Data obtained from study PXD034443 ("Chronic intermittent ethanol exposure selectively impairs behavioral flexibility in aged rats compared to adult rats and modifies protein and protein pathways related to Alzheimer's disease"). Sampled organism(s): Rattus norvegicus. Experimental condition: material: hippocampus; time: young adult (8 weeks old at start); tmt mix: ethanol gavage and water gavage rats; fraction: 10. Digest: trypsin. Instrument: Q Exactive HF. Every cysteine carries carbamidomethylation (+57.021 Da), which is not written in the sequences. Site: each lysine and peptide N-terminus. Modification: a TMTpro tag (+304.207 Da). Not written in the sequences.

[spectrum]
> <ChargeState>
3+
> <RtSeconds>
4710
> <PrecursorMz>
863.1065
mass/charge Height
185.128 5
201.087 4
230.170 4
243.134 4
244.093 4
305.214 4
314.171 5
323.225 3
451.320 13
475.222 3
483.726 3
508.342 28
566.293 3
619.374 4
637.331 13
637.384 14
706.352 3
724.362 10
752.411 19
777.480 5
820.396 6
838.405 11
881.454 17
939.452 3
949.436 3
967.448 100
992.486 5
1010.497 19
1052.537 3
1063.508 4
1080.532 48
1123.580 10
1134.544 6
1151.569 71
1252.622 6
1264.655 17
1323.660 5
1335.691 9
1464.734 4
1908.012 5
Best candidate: TCASNELALAELEEDEGK
P(correct): 99%
PTMs: only the fixed ones
Bond coverage: 16 of 17
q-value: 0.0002
From protein: Ras-related protein Rab-15 (Rab15, P35289)
Residues: 182-199
Taxon: Rattus norvegicus
Observed mass: 2586.298 Da
Order taken from the database: T1-C2
Peaks accounted for: 967.448 b6; 1151.569 b8; 1080.532 b7; 508.342 y2; 752.411 y4; 1010.497 y6; 881.454 y5; 1264.655 b9; 637.384 y3; 637.331 b3; 451.320 y1; 838.405 b5; 724.362 b4; 1123.580 y7; 1335.691 b10; 820.396 b5-18; 1134.544 b8-17; 1252.622 y8; 314.171 ELA internal; 185.128 LA internal; 1323.660 y9; 992.486 y6-18; 1464.734 b11; 619.374 y3-18; 243.134 EL internal; 201.087 AE internal; 244.093 NE internal; 305.214 whole tag; 1063.508 b7-17; 939.452 a6; 706.352 b4-18; 949.436 b6-18; 1052.537 a7; 566.293 b2